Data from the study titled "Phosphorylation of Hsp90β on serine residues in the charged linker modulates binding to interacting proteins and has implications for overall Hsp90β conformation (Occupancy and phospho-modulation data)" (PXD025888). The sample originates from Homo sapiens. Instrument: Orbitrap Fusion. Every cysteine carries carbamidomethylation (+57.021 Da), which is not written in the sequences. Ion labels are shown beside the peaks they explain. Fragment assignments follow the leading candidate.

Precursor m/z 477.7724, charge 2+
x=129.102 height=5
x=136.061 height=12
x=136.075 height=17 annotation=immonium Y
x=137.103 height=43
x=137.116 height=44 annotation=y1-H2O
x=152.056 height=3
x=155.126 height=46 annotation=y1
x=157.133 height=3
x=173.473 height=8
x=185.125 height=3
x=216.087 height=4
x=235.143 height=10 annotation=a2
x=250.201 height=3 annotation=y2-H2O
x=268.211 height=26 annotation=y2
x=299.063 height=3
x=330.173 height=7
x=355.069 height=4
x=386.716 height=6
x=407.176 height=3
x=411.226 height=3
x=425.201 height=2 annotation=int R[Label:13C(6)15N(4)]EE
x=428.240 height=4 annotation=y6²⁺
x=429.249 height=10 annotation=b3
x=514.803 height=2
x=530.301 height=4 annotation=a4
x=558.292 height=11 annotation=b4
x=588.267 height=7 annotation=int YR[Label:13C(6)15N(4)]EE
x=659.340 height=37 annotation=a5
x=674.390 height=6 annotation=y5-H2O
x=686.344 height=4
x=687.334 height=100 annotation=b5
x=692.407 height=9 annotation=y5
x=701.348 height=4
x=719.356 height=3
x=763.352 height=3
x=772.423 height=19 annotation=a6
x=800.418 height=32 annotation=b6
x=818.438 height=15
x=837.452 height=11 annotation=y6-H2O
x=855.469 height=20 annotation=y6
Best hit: VYR[Label:13C(6)15N(4)]EELK[Label:13C(6)15N(2)] (99%)
Mass error: +0.2 ppm; Explained intensity: 75%; Backbone bonds with an ion: 6 of 6; From protein: Annexin A1 (ANXA1, P04083); Position in protein: 155-161; Precursor neutral mass: 953.530 Da